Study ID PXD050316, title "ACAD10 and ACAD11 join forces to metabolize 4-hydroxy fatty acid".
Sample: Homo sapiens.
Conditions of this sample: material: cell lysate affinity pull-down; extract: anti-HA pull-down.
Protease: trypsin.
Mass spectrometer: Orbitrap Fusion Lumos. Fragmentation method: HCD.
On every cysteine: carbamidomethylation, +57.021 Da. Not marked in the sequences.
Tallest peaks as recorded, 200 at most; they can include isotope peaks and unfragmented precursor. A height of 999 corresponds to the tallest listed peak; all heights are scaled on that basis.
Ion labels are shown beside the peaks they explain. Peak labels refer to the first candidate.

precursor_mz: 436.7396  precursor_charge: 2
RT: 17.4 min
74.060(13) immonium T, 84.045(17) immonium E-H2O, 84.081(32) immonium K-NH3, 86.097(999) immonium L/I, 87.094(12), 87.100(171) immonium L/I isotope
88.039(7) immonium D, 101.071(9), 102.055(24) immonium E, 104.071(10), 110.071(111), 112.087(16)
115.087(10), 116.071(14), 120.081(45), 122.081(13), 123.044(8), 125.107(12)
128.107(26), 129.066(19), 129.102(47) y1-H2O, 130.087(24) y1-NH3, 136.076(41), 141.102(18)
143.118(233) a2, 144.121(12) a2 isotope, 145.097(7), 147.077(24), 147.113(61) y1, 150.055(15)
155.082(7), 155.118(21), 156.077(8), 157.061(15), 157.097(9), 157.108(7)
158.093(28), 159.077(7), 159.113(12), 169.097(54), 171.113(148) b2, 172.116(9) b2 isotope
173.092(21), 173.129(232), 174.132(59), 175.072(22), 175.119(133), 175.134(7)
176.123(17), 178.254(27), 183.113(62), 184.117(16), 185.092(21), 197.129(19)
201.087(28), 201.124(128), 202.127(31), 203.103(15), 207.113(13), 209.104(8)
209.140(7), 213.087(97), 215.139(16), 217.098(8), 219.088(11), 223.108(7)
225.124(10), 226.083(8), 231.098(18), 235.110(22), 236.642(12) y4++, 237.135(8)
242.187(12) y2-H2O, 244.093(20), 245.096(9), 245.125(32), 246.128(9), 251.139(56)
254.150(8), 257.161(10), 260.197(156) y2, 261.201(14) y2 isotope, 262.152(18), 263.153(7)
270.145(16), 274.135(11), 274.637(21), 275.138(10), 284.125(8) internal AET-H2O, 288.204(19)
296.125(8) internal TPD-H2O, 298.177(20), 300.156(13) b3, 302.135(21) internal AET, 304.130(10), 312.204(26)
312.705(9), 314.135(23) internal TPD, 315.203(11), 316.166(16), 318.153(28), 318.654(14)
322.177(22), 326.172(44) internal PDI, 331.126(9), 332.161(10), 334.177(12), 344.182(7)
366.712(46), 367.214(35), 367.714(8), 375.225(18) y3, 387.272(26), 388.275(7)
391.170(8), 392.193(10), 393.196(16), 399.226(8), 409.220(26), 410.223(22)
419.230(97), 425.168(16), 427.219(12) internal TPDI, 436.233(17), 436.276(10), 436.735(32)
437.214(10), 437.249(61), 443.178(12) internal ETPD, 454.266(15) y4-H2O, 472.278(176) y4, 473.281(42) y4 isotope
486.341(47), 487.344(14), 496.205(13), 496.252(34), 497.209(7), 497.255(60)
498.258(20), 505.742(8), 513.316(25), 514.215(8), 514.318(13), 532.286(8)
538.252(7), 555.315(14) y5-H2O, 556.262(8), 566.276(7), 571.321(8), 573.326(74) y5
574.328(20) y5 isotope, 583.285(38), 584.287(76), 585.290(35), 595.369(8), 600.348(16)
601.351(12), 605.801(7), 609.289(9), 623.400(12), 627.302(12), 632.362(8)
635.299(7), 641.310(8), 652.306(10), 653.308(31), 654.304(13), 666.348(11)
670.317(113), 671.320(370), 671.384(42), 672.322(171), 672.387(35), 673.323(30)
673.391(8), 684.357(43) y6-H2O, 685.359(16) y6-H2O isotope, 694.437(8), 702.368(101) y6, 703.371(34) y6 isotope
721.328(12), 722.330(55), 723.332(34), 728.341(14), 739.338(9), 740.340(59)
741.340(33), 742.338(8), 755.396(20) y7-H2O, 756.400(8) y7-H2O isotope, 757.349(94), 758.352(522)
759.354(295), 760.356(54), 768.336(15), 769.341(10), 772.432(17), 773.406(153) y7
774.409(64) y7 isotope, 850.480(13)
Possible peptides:
* VAETPDIK [confident]
Matched intensity: 36%
Backbone bonds with an ion: 7 of 7
From protein: Small ribosomal subunit protein uS7 (RPS5, P46782)
Protein positions: 11-18
Measured neutral mass: 871.465 Da
Order taken from the database: none